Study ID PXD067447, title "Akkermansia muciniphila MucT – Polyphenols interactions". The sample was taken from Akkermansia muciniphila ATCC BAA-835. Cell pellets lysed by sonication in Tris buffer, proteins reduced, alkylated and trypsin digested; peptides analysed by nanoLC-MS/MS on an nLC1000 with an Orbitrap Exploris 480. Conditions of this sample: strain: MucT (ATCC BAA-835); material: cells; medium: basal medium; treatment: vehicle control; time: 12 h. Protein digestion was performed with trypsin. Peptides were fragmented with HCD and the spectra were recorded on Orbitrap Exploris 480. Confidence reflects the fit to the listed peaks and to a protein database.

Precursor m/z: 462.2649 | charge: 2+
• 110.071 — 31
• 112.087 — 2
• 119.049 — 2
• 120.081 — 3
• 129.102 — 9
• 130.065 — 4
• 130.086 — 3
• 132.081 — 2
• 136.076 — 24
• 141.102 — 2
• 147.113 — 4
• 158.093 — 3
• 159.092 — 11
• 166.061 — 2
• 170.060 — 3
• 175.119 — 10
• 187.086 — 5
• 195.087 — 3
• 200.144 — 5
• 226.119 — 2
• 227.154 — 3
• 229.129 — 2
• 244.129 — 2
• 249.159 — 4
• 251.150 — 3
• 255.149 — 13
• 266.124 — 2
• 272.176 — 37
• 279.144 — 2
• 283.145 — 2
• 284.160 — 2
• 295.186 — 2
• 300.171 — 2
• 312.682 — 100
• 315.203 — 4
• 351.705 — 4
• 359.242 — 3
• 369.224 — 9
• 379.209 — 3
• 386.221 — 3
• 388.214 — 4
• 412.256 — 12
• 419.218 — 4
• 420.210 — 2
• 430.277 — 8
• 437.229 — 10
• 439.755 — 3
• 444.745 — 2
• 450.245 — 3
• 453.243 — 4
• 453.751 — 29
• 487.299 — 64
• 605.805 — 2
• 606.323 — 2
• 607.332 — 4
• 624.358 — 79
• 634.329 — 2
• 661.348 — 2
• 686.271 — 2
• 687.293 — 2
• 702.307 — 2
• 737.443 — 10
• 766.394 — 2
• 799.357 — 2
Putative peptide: WIHGALAR (0.99)
Modified residues: none
Molecular formula: C43H66N14O9
Precursor mass error: +1.7 ppm
From protein: Lipoate-protein ligase A-like protein (Amuc_1526, B2ULG0)
Protein's organism: Akkermansia muciniphila
Precursor neutral mass: 922.515 Da
Assignments:
• 110.071 — 31 = Imm-H
• 112.087 — 2 = Imm-R-17
• 119.049 — 2 = ?
• 120.081 — 3 = ?
• 129.102 — 9 = ?
• 130.065 — 4 = ?
• 130.086 — 3 = ?
• 132.081 — 2 = ?
• 136.076 — 24 = ?
• 141.102 — 2 = ?
• 147.113 — 4 = ?
• 158.093 — 3 = y1-17
• 159.092 — 11 = Imm-W
• 166.061 — 2 = ?
• 170.060 — 3 = ?
• 175.119 — 10 = y1
• 187.086 — 5 = ?
• 195.087 — 3 = int(HG)
• 200.144 — 5 = ?
• 226.119 — 2 = ?
• 227.154 — 3 = ?
• 229.129 — 2 = y2-17
• 244.129 — 2 = ?
• 249.159 — 4 = ?
• 251.150 — 3 = int(IH)
• 255.149 — 13 = ?
• 266.124 — 2 = int(HGA)
• 272.176 — 37 = a2
• 279.144 — 2 = ?
• 283.145 — 2 = b5(2+)
• 284.160 — 2 = ?
• 295.186 — 2 = ?
• 300.171 — 2 = b2
• 312.682 — 100 = y6(2+)
• 315.203 — 4 = ?
• 351.705 — 4 = ?
• 359.242 — 3 = y3
• 369.224 — 9 = y7(2+)
• 379.209 — 3 = int(IHGA)
• 386.221 — 3 = ?
• 388.214 — 4 = ?
• 412.256 — 12 = ?
• 419.218 — 4 = b3-18
• 420.210 — 2 = ?
• 430.277 — 8 = y4
• 437.229 — 10 = b3
• 439.755 — 3 = ?
• 444.745 — 2 = ?
• 450.245 — 3 = ?
• 453.243 — 4 = ?
• 453.751 — 29 = parent-17(2+)
• 487.299 — 64 = y5
• 605.805 — 2 = ?
• 606.323 — 2 = ?
• 607.332 — 4 = y6-17
• 624.358 — 79 = y6
• 634.329 — 2 = ?
• 661.348 — 2 = ?
• 686.271 — 2 = ?
• 687.293 — 2 = ?
• 702.307 — 2 = ?
• 737.443 — 10 = y7
• 766.394 — 2 = ?
• 799.357 — 2 = ?